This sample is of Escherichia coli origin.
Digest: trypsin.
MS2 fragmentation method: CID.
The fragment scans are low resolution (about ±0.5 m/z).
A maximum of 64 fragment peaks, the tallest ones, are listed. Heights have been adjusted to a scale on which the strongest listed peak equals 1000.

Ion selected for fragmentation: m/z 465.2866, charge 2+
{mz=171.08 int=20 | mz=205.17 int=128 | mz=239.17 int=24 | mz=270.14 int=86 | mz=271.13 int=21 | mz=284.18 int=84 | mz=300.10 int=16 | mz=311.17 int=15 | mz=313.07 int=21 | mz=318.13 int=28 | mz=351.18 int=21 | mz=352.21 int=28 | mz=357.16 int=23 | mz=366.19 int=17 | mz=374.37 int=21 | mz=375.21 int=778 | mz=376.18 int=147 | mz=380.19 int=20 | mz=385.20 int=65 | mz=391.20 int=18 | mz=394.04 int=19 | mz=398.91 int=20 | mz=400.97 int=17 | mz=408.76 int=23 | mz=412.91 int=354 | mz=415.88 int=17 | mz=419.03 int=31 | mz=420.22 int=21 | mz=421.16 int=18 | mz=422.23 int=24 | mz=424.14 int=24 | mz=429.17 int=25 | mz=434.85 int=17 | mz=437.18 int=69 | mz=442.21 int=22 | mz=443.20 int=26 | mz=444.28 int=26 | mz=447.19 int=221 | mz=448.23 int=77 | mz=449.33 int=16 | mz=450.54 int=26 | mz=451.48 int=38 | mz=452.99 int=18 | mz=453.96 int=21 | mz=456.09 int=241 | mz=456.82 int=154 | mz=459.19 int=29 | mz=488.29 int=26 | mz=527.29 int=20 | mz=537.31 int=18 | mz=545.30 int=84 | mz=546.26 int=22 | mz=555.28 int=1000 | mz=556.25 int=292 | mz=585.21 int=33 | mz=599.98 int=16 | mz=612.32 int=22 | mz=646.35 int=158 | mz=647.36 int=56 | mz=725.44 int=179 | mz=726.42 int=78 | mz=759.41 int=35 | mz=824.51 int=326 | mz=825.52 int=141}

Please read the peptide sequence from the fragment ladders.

The neutral mass calculated from the precursor m/z 465.2866 and charge 2+ is 928.559 Da.

The y-ion series, read from the C-terminus, with a start of 19.018 (water plus a proton):
y? 205.17: +186.15 = a gap that may be W, or A + D, or E + G, or S + V (this step gives no order)
y? 318.13: +112.96 = L/I
y? 375.21: +57.08 = G
y? 488.29: +113.08 = L/I
y? 545.30: +57.01 = G
y? 646.35: +101.05 = T
y? 759.41: +113.06 = L/I
Last y -> MH+ (whole peptide): 170.16 = a gap that may be A + V, or G + L/I (this step gives no order)

Here is the b series, read from the N-terminus and starting from a proton (1.007):
b2 171.08: +170.07 = a gap that may be A + V, or G + L/I (this step gives no order)
b3 284.18: +113.10 = L/I
b4 385.20: +101.02 = T
b5 442.21: +57.01 = G
b6 555.28: +113.07 = L/I
b7 612.32: +57.04 = G
b8 725.44: +113.12 = L/I
b9 824.51: +99.07 = V
From the final b ion to the full peptide (MH+, water subtracted): 87.05 = S

Result: (170.07 Da)LTGLGLVS, incomplete where a mass is shown. L is written for L/I.

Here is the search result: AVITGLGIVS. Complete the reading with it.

170.07 Da is AV, whose residues add up to 170.106.
Peptide mass: 928.559 Da (calculated).

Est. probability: 99%
Annotation:
205.17: y2
318.13: y3
375.21: y4
488.29: y5
545.30: y6
646.35: y7
759.41: y8
171.08: b2
284.18: b3
385.20: b4
442.21: b5
555.28: b6
612.32: b7
725.44: b8
824.51: b9
537.31: b6-18
456.09: precursor-18^2
376.18: y4 M+1
546.26: y6 M+1
556.25: b6 M+1
647.36: y7 M+1
726.42: b8 M+1
825.52: b9 M+1